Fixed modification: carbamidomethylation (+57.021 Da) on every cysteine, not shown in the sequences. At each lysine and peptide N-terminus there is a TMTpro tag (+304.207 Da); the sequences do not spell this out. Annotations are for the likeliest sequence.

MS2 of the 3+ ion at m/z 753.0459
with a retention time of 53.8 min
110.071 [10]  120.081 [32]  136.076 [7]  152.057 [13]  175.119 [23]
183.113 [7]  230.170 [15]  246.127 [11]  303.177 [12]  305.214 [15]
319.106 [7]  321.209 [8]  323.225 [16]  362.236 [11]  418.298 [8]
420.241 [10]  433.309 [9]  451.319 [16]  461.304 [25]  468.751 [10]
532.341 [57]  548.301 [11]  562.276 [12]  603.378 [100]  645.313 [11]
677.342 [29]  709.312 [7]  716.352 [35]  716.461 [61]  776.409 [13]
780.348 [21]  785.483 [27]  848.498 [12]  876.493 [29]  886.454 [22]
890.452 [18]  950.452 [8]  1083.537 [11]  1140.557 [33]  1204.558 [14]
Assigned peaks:
  175.119 y1
  303.177 y2
  562.276 y4
  709.312 y5
  780.348 y6
  950.452 y8
  362.236 b1
  461.304 b2
  532.341 b3
  603.378 b4
  716.461 b5
  876.493 b6
  645.313 y5-CH4SO
  716.352 y6-CH4SO
  886.454 y8-CH4SO
  1204.558 y12-CH4SO
  433.309 a2
  848.498 a6
  319.106 internal GGGM[Oxidation]
  305.214 tag ion
Matches:
1) GVAALCIGGGM[Oxidation]GIAM[Oxidation]CVQR, confident, 99%
Modifications: oxidation on M11 and oxidation on M15
Elemental formula: C86[13C]7H162N26[15N]2O28S4
Error: -0.6 ppm
Backbone bonds with an ion: 12 of 18
From protein: Acetyl-CoA acetyltransferase, cytosolic (ACAT2, Q9BWD1)
Residues: 378-396
Species: Homo sapiens
Observed mass: 2256.116 Da

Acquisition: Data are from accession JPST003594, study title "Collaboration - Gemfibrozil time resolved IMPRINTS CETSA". Organism: Homo sapiens. Sample conditions: strain: PC3; fraction: 17. Proteolysis: trypsin. The measurements used Q Exactive as the mass spectrometer and HCD for fragmentation.